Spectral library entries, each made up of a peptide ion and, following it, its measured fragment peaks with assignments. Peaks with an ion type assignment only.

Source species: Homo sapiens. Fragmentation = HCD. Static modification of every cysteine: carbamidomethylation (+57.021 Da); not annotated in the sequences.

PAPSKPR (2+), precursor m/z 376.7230
141.103,33 [a2]
169.097,27 [b2]
175.119,8 [y1]
235.146,2 [y4-18(2+)]
272.171,4 [y2]
292.680,69 [y5(2+)]
328.199,7 [y6(2+)]
400.264,4 [y3]
487.300,19 [y4]
584.353,100 [y5]
655.391,14 [y6]
Confidence in the match: 99%